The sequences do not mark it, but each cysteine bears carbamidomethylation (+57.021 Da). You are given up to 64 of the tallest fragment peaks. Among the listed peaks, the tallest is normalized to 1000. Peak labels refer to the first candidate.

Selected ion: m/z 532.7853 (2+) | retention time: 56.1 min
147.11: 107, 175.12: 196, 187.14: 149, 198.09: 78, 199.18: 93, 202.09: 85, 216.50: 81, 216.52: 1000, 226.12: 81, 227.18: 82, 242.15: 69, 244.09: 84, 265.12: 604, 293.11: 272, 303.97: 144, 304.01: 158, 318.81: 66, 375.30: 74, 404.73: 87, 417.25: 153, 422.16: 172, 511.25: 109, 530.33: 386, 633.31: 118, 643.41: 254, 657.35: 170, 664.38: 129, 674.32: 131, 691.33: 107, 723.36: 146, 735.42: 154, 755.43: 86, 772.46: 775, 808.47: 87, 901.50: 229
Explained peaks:
772.46  y6
265.12  a2
530.33  y4
293.11  b2
643.41  y5
901.50  y7
175.12  y1
422.16  b3
417.25  y3
199.18  internal II-28
755.43  y6-17
227.18  internal II
Plausible peptides:
- YEEIILER [0.99]
Mods: none
Molecular formula: C48H77N11O16
Monoisotopic mass: 1063.5550 Da
Error: +1.0 ppm
Backbone bonds with an ion: 6 of 7
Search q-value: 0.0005

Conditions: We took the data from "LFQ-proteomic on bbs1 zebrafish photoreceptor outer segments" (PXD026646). Organism: Danio rerio. Study of the role of Bbs1/BBSome in zebrafish photoreceptor outer segment protein composition. Outer segments were mechanically isolated and sucrose-gradient enriched from adult (5 month) zygotic bbs1 mutants and wild-type sibling controls (4 pooled samples each) and analysed by label-free quantitative proteomics. The sample: material: photoreceptor outer segments (retina); genotype: wild type sibling; time: adult, 5 months; extract: sucrose gradient enriched outer segments. For digestion, trypsin was used. Acquisition: HCD on Q Exactive HF.